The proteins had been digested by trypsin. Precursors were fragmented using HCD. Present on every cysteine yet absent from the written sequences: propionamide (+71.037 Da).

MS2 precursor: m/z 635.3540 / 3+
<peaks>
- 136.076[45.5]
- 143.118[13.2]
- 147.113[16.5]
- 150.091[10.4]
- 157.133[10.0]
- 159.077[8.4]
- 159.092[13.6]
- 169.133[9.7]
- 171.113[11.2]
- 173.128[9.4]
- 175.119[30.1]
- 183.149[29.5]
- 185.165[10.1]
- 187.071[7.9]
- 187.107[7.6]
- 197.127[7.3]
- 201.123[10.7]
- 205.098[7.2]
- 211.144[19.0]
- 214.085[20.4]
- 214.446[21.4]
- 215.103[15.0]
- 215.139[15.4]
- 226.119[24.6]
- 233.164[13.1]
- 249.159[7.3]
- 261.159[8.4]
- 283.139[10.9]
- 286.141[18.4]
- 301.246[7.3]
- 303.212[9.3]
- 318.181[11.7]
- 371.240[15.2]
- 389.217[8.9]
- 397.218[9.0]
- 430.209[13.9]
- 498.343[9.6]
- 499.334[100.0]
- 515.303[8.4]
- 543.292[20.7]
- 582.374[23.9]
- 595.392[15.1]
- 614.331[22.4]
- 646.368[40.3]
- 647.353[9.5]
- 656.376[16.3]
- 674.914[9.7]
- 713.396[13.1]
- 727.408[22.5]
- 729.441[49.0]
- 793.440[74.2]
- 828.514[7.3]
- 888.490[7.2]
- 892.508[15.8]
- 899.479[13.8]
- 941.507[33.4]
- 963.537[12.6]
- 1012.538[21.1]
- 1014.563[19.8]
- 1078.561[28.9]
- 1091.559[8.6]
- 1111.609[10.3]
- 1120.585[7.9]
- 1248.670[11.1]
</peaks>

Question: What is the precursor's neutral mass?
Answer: It comes to 1903.040 Da, via (m/z − 1.00728) × 3.

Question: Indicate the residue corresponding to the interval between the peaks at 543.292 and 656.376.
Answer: The gap comes to 113.084. The residue that fits is leucine or isoleucine (L/I), residue mass 113.084.

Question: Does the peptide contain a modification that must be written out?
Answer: Yes (oxidation on M13).

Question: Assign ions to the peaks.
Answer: 499.334 [y4]; 793.440 [y6]; 729.441 [y6-CH4SO]; 646.368 [y5]; 941.507 [b9]; 183.149 [a2]; 1078.561 [y9]; 226.119 [internal-PQ]; 582.374 [y5-CH4SO]; 727.408 [b7]; 614.331 [internal-PQGFLA]; 1012.538 [b10]; 543.292 [b5]; 1014.563 [y9-CH4SO]; 211.144 [b2]; 286.141 [internal-AVD]; 147.113 [y1]; 656.376 [b6]; 892.508 [y7]; 215.103 [internal-VD]; 430.209 [internal-PQGF]; 143.118 [internal-AV-CO]; 233.164 [internal-FL-CO]; 963.537 [y8]; 318.181 [internal-GFL]; 171.113 [internal-AV]; 1248.670 [y11]; 283.139 [internal-PQG]; 1111.609 [b11]; 169.133 [internal-PV-CO]; 303.212 [y2]; 397.218 [y6++]; 389.217 [internal-GFLA]; 261.159 [internal-FL]; 159.077 [internal-DA-CO]; 187.071 [internal-DA]; 187.107 [internal-VD-CO]; 197.127 [internal-PV]; 205.098 [internal-GF]

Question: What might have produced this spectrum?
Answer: LPQGFLAVDAVFM(+15.99)PVRK
Estimated confidence: confident

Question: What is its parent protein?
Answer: DNA-directed RNA polymerase subunit alpha (rpoA, G9FI81, Phaeocystis antarctica), residues 156 to 172 (not unique: other genes encoding it, 1).

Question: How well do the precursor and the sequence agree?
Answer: A theoretical m/z of 635.3536 puts the error at +0.6 ppm.